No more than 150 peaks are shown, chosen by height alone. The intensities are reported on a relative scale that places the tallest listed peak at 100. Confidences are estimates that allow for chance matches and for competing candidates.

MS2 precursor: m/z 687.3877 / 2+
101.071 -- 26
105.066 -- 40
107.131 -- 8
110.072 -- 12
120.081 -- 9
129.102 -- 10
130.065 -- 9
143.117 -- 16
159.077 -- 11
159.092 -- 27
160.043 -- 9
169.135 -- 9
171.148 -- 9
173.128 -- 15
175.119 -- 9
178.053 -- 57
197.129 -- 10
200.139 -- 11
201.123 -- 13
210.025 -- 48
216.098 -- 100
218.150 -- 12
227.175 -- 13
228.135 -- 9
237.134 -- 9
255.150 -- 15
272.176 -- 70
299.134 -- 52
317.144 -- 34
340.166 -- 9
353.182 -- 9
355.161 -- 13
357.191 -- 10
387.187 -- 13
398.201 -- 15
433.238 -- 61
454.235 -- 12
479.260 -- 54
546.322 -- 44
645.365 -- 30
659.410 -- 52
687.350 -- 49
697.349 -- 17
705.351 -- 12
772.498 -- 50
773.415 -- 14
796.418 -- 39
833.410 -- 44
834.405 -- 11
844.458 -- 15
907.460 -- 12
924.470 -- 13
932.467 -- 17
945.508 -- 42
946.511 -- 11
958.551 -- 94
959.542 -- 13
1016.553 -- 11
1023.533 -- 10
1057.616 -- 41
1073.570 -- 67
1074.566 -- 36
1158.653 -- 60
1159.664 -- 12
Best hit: SQTVE[Carbamidomethyl]IIISQAK
Estimated confidence: very likely
Could also be: none
Mods: carbamidomethylation on E5 | Backbone bonds with an ion: 8 of 11 | Protein: Dipeptide/oligopeptide ABC transporter periplasmic protein (RAM_41245, A0A9R0P5V1) | Protein positions: 449-460 | Species: Amycolatopsis mediterranei | Precursor neutral mass: 1372.761 Da
Labelled peaks: 101.07 is imm. Q, 129.10 is y(1)-18, 200.14 is y(2)-18, 201.12 is y(2)-17, 216.10 is b(2), 218.15 is y(2), 227.18 is internal II, 299.13 is b(3)-18, 317.14 is b(3), 387.19 is internal TVE[Carbamidomethyl], 398.20 is b(4)-18, 433.24 is y(4), 546.32 is y(5), 659.41 is y(6), 697.35 is b(6)-18, 772.50 is y(7), 958.55 is y(8), 1057.62 is y(9), 1158.65 is y(10), 1159.66 is y(10) isotope

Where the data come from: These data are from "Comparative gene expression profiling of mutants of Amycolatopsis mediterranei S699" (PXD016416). Origin (species): Amycolatopsis mediterranei S699. Sample conditions: material: cells. Protease: trypsin. Instrument of acquisition: Q Exactive.